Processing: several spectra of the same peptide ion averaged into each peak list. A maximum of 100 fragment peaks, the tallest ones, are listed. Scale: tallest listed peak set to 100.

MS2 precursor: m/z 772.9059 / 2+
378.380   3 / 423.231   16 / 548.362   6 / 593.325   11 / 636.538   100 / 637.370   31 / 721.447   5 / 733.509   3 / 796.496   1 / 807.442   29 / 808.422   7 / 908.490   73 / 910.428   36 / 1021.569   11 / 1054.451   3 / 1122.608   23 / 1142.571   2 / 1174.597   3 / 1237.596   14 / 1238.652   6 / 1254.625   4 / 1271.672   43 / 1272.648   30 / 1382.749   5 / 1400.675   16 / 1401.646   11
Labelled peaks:
| m/z | ion |
|---|---|
| 548.362 | y4 |
| 807.442 | y7 |
| 908.490 | y8 |
| 1021.569 | y9 |
| 1122.608 | y10 |
| 1237.596 | y11 |
| 910.428 | b7 |
| 1054.451 | b9 |
| 1254.625 | b11 |
Possible sequences: {"[iTRAQ4plex]-YDTITGDSGSIK[iTRAQ4plex]": "99%"}
Mods: an iTRAQ 4-plex tag on the N-terminus and an iTRAQ 4-plex tag on K12
Elemental formula: C61[13C]6H109N15[15N]2O24
Share of listed intensity explained: 41%
From protein: Probable inactive linolenate hydroperoxide lyase (CYP74B2, B3LF83)

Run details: Species: Arabidopsis thaliana. Method used for fragmentation: CID.